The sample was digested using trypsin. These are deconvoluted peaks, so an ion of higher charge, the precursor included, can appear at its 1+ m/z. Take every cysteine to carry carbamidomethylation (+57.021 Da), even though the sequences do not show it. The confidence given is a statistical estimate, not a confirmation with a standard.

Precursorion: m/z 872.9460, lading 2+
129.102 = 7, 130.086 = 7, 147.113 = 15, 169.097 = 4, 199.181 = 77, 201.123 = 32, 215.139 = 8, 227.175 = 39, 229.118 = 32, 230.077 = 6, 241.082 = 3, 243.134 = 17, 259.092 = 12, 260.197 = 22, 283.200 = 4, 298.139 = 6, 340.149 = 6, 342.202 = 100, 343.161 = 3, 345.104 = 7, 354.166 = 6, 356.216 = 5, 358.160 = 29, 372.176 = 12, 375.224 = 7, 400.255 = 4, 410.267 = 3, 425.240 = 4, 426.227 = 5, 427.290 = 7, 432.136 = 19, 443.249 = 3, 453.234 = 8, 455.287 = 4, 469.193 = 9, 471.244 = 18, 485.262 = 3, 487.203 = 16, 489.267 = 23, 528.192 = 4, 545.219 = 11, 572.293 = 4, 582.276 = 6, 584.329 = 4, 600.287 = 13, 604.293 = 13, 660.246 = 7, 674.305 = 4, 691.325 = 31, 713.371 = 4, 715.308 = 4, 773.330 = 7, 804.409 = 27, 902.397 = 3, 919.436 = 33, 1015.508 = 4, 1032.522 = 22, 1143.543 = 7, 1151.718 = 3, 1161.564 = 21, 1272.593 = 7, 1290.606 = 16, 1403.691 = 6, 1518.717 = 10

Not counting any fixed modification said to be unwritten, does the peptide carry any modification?
None to report.

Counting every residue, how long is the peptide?
15 amino acid residues.

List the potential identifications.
{"LLDLEELDLSDNDIK": "99%"}

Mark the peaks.
129.102 y1-H2O
130.086 y1-NH3
147.113 y1
199.181 a2
201.123 LS internal
215.139 LE-CO internal
227.175 b2
229.118 LD internal
230.077 DN internal
241.082 EE-H2O internal
243.134 LE internal
259.092 EE internal
260.197 y2
340.149 DLE-H2O internal
342.202 b3
343.161 NDI internal
345.104 DND internal
354.166 LEE-H2O internal
358.160 DLE internal
372.176 LEE internal
375.224 y3
427.290 a4
432.136 SDND internal
455.287 b4
471.244 LDLE internal
485.262 LEEL internal
487.203 DLEE internal
489.267 y4
584.329 b5
604.293 y5
674.305 y6-NH3
691.325 y6
713.371 b6
804.409 y7
919.436 y8
1032.522 y9
1143.543 y10-H2O
1161.564 y10
1272.593 y11-H2O
1290.606 y11
1403.691 y12
1518.717 y13